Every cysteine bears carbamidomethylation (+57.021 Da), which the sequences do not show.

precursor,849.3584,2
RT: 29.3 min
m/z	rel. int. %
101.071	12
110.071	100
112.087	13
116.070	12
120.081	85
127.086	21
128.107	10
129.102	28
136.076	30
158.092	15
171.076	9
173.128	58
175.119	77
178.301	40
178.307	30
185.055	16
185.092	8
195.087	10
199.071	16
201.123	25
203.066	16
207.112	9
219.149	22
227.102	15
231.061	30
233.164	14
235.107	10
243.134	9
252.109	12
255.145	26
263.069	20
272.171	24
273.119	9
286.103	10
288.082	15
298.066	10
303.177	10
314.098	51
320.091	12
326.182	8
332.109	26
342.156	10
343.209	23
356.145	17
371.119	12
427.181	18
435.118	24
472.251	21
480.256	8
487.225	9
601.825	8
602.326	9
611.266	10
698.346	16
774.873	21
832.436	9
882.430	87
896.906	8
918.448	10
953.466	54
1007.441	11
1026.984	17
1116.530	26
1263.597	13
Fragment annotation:
112.087  imm R-NH3
120.081  imm F
136.076  imm Y
158.092  y1-NH3
175.119  y1
199.071  b2-CH4SO
255.145  y2-NH3
263.069  b2
272.171  y2
288.082  internal DGD
320.091  b3
326.182  y3-NH3
343.209  y3
356.145  internal PEE
371.119  b4-CH4SO
427.181  internal PEEA
435.118  b4
472.251  y4
611.266  internal PSPEEA
698.346  y6
882.430  y8
953.466  y9
1116.530  y10
1263.597  y11
What it could be:
1. M(ox)DGDFYAPSPEEAPR (99%)
Modified residues: oxidation on M1
Error: -1.0 ppm
Cleavages seen: 11 of 14
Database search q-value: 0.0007
Protein's organism: Scylla paramamosain
Order not fixed by the main ion series: M1-D2, P8-S9, P10-E11

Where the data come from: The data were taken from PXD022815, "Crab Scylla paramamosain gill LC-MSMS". This one is from Scylla paramamosain. Cleaved with trypsin. Instrument: Orbitrap Fusion Lumos (fragmentation by HCD).